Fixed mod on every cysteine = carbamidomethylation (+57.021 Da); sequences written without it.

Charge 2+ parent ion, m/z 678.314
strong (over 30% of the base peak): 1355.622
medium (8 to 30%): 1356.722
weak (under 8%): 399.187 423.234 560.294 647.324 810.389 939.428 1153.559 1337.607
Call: DSK[hydroxyisobutyryl]EYSHTFR
Assignment confidence: 90%
Modified residues: hydroxyisobutyrylation on K3
Calculated mass: 1354.6153 Da
Matched intensity: 88%
Cleavages seen: 6 of 9
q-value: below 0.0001
Protein: Small ribosomal subunit protein mS39 (Ptcd3, Q14C51)
Precursor neutral mass: 1354.613 Da
Order not fixed by the main ion series: D1-S2, T8-R10
Interpreted peaks: 423.234 -> y3; 560.294 -> y4; 647.324 -> y5; 810.389 -> y6; 939.428 -> y7; 1153.559 -> y8; 399.187 -> b3-H2O; 1355.622 -> prec

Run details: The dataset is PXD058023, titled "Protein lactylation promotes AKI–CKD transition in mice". Taxonomy: Mus musculus. Enzyme: trypsin. Tandem mass spectra were obtained on timsTOF Pro. Where isotope peaks gave a fragment's charge, it was converted to its singly charged m/z.